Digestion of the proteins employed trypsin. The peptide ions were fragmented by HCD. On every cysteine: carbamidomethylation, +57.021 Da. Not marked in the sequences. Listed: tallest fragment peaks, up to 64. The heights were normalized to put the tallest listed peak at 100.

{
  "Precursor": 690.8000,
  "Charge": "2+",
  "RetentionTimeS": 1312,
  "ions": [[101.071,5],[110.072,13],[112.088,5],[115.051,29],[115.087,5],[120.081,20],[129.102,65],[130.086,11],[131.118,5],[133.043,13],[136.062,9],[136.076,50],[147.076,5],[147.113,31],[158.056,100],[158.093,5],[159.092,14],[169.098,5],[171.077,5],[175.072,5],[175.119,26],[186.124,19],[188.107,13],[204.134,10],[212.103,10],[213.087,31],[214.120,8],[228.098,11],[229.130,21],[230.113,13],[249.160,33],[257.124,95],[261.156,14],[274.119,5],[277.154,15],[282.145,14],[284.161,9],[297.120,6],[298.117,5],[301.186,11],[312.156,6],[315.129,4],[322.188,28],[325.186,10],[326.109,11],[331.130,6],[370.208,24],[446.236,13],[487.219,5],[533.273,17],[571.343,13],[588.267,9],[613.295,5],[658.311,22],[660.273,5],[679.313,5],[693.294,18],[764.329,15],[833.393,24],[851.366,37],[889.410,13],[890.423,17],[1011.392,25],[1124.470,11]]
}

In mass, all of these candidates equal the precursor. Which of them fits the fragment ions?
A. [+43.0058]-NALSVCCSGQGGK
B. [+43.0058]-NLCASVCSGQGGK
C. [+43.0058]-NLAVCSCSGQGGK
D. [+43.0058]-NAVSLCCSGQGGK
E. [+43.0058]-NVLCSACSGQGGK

[+43.0058]-NVLCSACSGQGGK, option E. In terms of matched b and y ions, the counts are 7 for A, 7 for B, 7 for C, 7 for D and 13 for E.

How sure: fairly confident
Annotation: 158.056 [b1]; 257.124 [b2]; 129.102 [y1-H2O]; 851.366 [y9]; 147.113 [y1]; 1011.392 [y10]; 370.208 [b3]; 229.130 [a2]; 186.124 [y2-H2O]; 693.294 [y7]; 533.273 [y6]; 764.329 [y8]; 261.156 [y3]; 133.043 [imm. C(cam)]; 446.236 [y5]; 130.086 [y1-NH3]; 1124.470 [y11]; 204.134 [y2]; 101.071 [imm. Q]